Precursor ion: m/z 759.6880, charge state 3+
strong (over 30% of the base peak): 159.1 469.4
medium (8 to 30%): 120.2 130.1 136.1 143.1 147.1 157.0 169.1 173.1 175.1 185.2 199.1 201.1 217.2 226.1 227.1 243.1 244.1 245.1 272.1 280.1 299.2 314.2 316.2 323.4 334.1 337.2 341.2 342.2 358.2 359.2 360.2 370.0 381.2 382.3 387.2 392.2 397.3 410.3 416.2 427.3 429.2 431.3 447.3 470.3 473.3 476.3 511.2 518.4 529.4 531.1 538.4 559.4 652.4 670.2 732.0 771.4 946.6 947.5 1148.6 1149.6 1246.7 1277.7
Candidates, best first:
1) TGLSDMLALESDFFNS(ph)PPKK (strong, 95%)
Molecular formula: C98H154N23O35PS | Monoisotopic mass: 2276.0436 Da | Mass error: -0.6 ppm | Matched intensity: 34% | Order not shown by the fragments: T1-G2, D5-E10, S11-S16, P17-K19
Annotation: 120.2 is imm F | 147.1 is y1 | 159.1 is b2 | 244.1 is a3 | 272.1 is b3 | 341.2 is b4-H2O | 359.2 is b4 | 469.4 is y4 | 470.3 is y4 isotope | 538.4 is y5-H3PO4 | 652.4 is y6-H3PO4 | 771.4 is b8-H2O or y13-H2O++ | 946.6 is y8-H3PO4 | 1148.6 is y10-H3PO4 | 1149.6 is y10-H3PO4 isotope | 1246.7 is y10 | 1277.7 is y11-H3PO4

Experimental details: The sample was prepared from Mus musculus. Tandem mass spectra were obtained on Orbitrap Fusion Lumos. Fragment tolerance: 0.5 m/z.